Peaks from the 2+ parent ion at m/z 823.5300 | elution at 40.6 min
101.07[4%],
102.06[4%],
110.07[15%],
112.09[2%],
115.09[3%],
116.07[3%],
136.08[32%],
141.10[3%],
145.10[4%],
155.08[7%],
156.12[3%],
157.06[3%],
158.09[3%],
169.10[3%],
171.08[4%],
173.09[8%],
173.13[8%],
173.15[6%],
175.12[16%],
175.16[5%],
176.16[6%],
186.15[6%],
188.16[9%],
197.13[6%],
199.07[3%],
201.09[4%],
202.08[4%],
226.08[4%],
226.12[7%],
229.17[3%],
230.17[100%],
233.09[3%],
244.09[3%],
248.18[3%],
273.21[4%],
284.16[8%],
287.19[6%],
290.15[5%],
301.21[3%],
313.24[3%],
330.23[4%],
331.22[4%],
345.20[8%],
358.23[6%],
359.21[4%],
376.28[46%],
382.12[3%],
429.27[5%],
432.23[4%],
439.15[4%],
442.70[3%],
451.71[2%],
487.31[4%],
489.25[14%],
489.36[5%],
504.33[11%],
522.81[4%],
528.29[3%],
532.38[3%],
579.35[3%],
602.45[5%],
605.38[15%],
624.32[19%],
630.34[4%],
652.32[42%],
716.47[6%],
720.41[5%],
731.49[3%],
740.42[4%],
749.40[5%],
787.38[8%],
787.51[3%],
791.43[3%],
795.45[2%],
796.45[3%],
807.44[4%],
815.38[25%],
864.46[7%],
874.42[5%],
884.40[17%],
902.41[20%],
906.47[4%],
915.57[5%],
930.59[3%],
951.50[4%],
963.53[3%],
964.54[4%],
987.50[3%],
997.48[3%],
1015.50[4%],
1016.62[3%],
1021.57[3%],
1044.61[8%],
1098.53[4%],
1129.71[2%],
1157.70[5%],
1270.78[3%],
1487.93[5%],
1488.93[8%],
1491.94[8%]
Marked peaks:
- y1 +K(tmt), 376.28
- y2 +L, 489.36
- y3 +L, 602.45
- y4 +E, 731.49
- y6 +AQ, 930.59
- b1 +(tmt)-E, 359.21
- b2 +K(tmt), 716.47
- b3 +A, 787.51
- b4 +Q, 915.57
- b5 +E, 1044.61
- b5 2+, 522.81
- b6 +L, 1157.70
- b6 2+, 579.35
- b7 +L, 1270.78
- a1, 331.22
- a5, 1016.62
- a6, 1129.71
- imm. Q, 101.07
- imm. E, 102.06
- cleaved tag, 230.17
Candidate peptides:
1. (tmt)-EK(tmt)AQELLK(tmt) - 0.90
Modified residues: a TMT 6/10/11-plex tag on the N-terminus, a TMT 6/10/11-plex tag on K2 and a TMT 6/10/11-plex tag on K8 | Elemental formula: C66[13C]12H135N14[15N]3O20 | Calculated mass: 1645.0383 Da | Precursor mass error: +4.3 ppm | Explained intensity: 29% | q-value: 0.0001 | Protein: Ryanodine receptor 1 (Ryr1, E9PZQ0) | Organism: Mus musculus | Stretches of unproven order: none
Another precursor seems to contribute: (tmt)-DSGYYSLTAENSSGSDTQK(tmt)/3 at m/z 823.40, with b2 432.23, b3 489.25, y2 504.33, y3 605.38, b4 652.32, y4 720.41, y5 807.44, b5 815.38, y6 864.46, b6 902.41, y7 951.50, b7 1015.50

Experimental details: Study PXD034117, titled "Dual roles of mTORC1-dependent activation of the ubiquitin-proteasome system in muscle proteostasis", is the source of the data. The sample was obtained from Mus musculus. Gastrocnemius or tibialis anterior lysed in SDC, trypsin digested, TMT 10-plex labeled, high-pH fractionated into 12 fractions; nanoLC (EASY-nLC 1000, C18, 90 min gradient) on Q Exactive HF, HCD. Sample conditions: material: skeletal muscle. Enzymatic digestion was performed using trypsin. Spectra were acquired on Q Exactive HF.